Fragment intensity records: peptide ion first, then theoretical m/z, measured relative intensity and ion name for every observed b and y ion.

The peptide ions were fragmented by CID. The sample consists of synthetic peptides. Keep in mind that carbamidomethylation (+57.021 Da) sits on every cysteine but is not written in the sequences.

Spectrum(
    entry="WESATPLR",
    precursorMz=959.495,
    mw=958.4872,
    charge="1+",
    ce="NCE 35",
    mz=[316.129,385.256,403.161,474.198,486.303,557.341,575.246,644.373,773.415,785.383],
    intensity=[1,8,2,2,3,7,2,100,1,2],
    ann=["b2","y3","b3","b4","y4","y5","b5","y6","y7","b7"]
)

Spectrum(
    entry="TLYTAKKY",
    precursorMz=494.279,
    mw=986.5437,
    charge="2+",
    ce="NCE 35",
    mz=[182.081,215.139,305.682,310.176,378.202,387.213,403.742,438.271,443.755,479.250,509.308,550.287,610.356,678.382,773.419,806.477],
    intensity=[12,31,2,11,15,57,8,7,13,6,9,3,33,3,100,17],
    ann=["y1","b2","y5(2+)","y2","b3","y6(2+)","b7(2+)","y3","y7(2+)","b4","y4","b5","y5","b6","y6","b7"]
)

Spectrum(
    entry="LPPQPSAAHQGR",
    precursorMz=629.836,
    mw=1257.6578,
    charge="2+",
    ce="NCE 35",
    mz=[211.144,308.197,360.199,412.212,436.255,476.241,497.258,524.768,533.308,542.780,568.295,573.294,620.340,639.332,762.414,823.417,899.473,951.476,1048.528],
    intensity=[4,2,2,3,14,1,3,52,1,1,4,100,64,1,1,45,2,6,43],
    ann=["b2","b3","y3","y8(2+)","b4","y9(2+)","y4","y10(2+)","b5","b11(2+)","y5","y11(2+)","b6","y6","b8","y8","b9","y9","y10"]
)

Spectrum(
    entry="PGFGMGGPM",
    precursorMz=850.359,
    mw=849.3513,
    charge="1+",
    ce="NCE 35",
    mz=[247.111,302.150,304.133,359.171,361.154,490.212,492.194,547.233,549.216,604.255,696.284,701.308,753.306],
    intensity=[30,10,15,26,21,100,37,58,54,84,94,41,39],
    ann=["y2","b3","y3","b4","y4","b5","y5","b6","y6","b7","y7","b8","y8"]
)

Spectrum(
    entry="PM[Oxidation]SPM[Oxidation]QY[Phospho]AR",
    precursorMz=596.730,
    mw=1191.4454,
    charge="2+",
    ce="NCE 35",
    mz=[175.119,245.095,246.156,332.127,382.643,429.180,431.170,474.686,489.186,548.204,576.216,617.244,704.274,764.280,861.332,947.304,948.365,1018.341,1095.400],
    intensity=[5,42,6,27,4,5,18,31,21,65,28,12,7,12,90,5,100,12,3],
    ann=["y1","b2","y2","b3","y5(2+)","b4","y6(2+)","y7(2+)","y3","y8(2+)","b5","y4","b6","y5","y6","b7","y7","b8","y8"]
)

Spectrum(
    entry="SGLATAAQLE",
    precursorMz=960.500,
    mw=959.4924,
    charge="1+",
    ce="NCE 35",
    mz=[389.203,460.240,501.267,531.277,572.304,632.325,700.362,703.362,813.446,816.446],
    intensity=[1,4,6,4,11,8,30,4,100,2],
    ann=["y3","y4","b6","y5","b7","y6","b8","y7","b9","y8"]
)

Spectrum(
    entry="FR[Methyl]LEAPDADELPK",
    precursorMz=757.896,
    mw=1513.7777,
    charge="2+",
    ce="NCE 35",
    mz=[244.166,318.192,357.250,364.708,457.740,486.292,515.254,560.319,579.775,599.304,601.319,631.356,636.317,672.356,684.843,728.409,843.436,884.436,914.473,955.473,1029.500,1084.516,1158.543,1197.600,1271.627],
    intensity=[24,1,7,2,3,21,3,11,11,3,3,10,5,26,3,2,37,6,6,9,46,1,36,5,100],
    ann=["y2","b2","y3","b6(2+)","b8(2+)","y4","b9(2+)","b4","b10(2+)","y11(2+)","y5","b5","b11(2+)","y6","b12(2+)","b6","b7","y8","b8","y9","b9","y10","b10","y11","b11"]
)

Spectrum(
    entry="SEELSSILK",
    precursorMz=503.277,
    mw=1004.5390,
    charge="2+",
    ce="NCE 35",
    mz=[147.113,217.082,260.197,346.124,373.281,395.239,459.209,460.313,546.241,547.345,633.273,660.429,746.357,789.472,859.441],
    intensity=[2,33,4,19,5,2,14,16,5,38,4,36,2,100,6],
    ann=["y1","b2","y2","b3","y3","y7(2+)","b4","y4","b5","y5","b6","y6","b7","y7","b8"]
)

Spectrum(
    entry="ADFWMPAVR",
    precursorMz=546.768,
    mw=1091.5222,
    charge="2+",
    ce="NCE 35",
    mz=[175.119,187.071,274.187,287.163,334.140,345.224,442.277,453.736,511.250,520.219,573.318,651.260,748.312,759.397,906.465,918.418],
    intensity=[3,2,1,20,18,2,100,57,3,29,73,58,1,39,5,7],
    ann=["y1","b2","y2","y5(2+)","b3","y3","y4","y7(2+)","y8(2+)","b4","y5","b5","b6","y6","y7","b8"]
)

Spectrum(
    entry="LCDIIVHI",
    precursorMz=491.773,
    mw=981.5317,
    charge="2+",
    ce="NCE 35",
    mz=[269.161,274.122,297.702,368.229,389.149,426.226,435.231,481.313,502.233,594.397,615.317,709.424,714.385,851.444,869.455],
    intensity=[14,38,3,14,24,41,33,24,8,17,6,100,7,5,9],
    ann=["y2","b2","y5(2+)","y3","b3","b7(2+)","y7(2+)","y4","b4","y5","b5","y6","b6","b7","y7"]
)

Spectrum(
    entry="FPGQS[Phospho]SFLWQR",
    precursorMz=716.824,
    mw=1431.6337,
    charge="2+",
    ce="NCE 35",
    mz=[245.128,302.150,303.178,418.724,430.208,489.257,502.223,594.763,597.207,602.341,643.290,684.239,749.409,831.307,836.441,944.391,1003.440,1130.471,1131.498,1188.520,1258.529,1285.573],
    intensity=[8,7,20,5,21,72,5,100,2,38,48,31,20,4,47,9,15,10,7,24,11,1],
    ann=["b2","b3","y2","y6(2+)","b4","y3","y7(2+)","y9(2+)","b5","y4","y10(2+)","b6","y5","b7","y6","b8","y7","b9","y8","y9","b10","y10"]
)

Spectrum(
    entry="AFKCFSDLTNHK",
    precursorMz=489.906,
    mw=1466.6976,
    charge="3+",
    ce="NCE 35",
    mz=[147.113,219.113,250.135,284.172,306.677,327.657,364.190,371.173,398.215,407.706,428.687,481.241,499.262,507.238,535.752,561.256,612.346,625.303,654.307,661.303,698.838,727.373,741.339,814.405,856.366,961.474,969.450,1121.504],
    intensity=[2,8,2,4,23,1,8,6,13,7,10,8,27,3,2,31,16,100,5,14,18,16,3,6,23,2,2,3],
    ann=["y1","b2","y4(2+)","y2","y5(2+)","b5(2+)","y6(2+)","b6(2+)","y3","y7(2+)","b7(2+)","y8(2+)","y4","b4","b9(2+)","y9(2+)","y5","y10(2+)","b5","b11(2+)","y11(2+)","y6","b6","y7","b7","y8","b8","y9"]
)

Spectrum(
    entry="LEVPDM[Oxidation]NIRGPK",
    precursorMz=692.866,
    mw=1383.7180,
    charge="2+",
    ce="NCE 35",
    mz=[243.134,244.166,301.187,342.202,342.711,416.229,457.288,473.742,522.269,554.282,570.372,571.803,619.814,636.324,684.415,831.451,928.444,946.477,1043.530,1084.546,1141.567,1142.599,1238.620],
    intensity=[17,2,4,8,1,8,5,3,100,5,3,87,2,6,19,19,2,3,39,4,2,4,1],
    ann=["b2","y2","y3","b3","y6(2+)","y7(2+)","y4","y8(2+)","y9(2+)","b5","y5","y10(2+)","b11(2+)","y11(2+)","y6","y7","b8","y8","y9","b9","b10","y10","b11"]
)